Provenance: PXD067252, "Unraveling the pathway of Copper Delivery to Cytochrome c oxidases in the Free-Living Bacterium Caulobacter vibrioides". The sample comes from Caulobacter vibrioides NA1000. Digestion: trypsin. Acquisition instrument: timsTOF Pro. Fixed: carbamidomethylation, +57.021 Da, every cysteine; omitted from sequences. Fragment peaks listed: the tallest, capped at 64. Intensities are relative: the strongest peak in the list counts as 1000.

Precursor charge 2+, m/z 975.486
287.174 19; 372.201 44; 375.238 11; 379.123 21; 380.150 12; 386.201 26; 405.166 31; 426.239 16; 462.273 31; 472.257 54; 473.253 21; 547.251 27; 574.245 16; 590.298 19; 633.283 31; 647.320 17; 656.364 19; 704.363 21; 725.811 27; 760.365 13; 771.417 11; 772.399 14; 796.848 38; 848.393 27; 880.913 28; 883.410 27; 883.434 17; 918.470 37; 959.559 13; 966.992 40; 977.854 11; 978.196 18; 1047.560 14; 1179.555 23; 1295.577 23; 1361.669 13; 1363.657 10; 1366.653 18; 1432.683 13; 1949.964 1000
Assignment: LAADFAADEKFDALPAER 90%
Molecular formula: C87H132N22O29 | Bond coverage: 7 of 17 | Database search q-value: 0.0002 | Species: Caulobacter vibrioides | Precursor neutral mass: 1948.957 Da | Residues whose order the peaks leave open: L1-A2, A3-F5, A7-K10, A13-L14, P15-R18
Fragment ions: 472.257 = y4 | 590.298 = b11++ | 656.364 = y6 | 883.434 = y16++ | 918.470 = y8 | 1179.555 = b11 | 1361.669 = y12 | 1432.683 = y13 | 1949.964 = precursor